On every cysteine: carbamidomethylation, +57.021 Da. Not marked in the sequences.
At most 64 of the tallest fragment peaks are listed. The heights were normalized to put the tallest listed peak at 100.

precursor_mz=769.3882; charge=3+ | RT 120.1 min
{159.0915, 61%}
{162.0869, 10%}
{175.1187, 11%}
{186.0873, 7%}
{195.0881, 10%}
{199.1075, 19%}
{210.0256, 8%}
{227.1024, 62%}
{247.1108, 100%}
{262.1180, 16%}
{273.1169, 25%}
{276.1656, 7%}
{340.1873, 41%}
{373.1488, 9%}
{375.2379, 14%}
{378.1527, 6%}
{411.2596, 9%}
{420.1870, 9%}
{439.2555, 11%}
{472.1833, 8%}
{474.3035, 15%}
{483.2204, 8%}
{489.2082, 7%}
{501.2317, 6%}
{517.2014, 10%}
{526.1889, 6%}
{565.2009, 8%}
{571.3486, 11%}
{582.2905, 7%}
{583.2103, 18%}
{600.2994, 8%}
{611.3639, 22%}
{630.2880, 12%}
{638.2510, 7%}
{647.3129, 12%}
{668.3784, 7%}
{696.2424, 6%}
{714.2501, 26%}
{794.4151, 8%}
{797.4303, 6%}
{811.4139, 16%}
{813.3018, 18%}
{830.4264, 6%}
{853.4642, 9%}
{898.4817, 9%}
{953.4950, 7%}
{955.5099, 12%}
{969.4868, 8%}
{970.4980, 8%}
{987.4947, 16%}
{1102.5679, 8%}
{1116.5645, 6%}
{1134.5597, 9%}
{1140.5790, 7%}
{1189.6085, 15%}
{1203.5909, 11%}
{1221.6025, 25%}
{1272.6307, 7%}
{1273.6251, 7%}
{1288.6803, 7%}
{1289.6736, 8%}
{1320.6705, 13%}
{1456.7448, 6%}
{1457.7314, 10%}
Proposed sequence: no peptide assigned

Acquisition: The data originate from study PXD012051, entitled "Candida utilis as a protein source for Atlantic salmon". organism=Salmo salar. Experimental condition: material: blood plasma. Proteolysis: trypsin. The experiment used Q Exactive as its mass spectrometer.